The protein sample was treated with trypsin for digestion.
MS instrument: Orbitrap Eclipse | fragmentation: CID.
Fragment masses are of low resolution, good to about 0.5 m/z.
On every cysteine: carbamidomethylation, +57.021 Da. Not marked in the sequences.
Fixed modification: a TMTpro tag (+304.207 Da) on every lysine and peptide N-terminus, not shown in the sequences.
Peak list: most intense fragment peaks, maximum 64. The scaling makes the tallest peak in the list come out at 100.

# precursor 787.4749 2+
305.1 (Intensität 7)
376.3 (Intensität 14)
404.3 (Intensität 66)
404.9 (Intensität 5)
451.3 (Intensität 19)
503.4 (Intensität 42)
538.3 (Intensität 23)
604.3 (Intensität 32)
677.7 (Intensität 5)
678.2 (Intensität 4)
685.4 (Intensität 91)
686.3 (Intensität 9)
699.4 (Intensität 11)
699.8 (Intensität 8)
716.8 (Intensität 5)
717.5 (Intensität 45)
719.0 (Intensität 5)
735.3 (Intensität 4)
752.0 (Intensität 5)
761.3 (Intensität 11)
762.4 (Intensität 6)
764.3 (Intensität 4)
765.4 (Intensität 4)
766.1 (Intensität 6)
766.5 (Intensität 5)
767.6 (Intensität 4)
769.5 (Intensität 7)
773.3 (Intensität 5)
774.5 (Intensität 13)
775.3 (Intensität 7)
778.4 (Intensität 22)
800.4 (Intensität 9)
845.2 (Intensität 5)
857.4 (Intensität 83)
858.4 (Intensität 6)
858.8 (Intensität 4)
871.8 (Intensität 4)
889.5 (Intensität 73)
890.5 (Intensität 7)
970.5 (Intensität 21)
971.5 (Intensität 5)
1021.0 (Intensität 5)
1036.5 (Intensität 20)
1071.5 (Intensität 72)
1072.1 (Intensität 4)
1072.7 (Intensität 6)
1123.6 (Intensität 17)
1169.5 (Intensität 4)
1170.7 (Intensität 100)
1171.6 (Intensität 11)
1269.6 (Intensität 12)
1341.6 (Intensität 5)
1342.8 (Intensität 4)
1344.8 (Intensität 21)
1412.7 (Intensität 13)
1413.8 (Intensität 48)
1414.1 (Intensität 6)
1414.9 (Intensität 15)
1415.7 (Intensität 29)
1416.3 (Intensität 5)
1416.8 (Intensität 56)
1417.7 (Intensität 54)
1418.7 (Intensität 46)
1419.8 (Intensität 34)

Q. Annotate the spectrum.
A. 451.3 = y1 | 538.3 = y2 | 685.4 = y3 | 800.4 = y4 | 857.4 = y5 | 970.5 = y6 | 1071.5 = y7 | 1170.7 = y8 | 404.3 = b1 | 503.4 = b2 | 604.3 = b3 | 717.5 = b4 | 774.5 = b5 | 889.5 = b6 | 1036.5 = b7 | 1123.6 = b8 | 699.4 = b4-18 | 376.3 = a1 | 778.4 = precursor-18^2 | 686.3 = y3+i | 775.3 = b5+i | 858.4 = y5+i | 890.5 = b6+i | 971.5 = y6+i | 1171.6 = y8+i

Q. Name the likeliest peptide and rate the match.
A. VVTIGDFSK
How sure: 0.99

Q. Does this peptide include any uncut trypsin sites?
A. No missed cleavages.

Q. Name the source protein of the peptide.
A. Alanine--tRNA ligase (alaS, A0A291Q3J4), residues 664 to 672.

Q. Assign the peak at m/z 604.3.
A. m/z 604.3 = b3; the first 3 residues (VVT), charge 1+.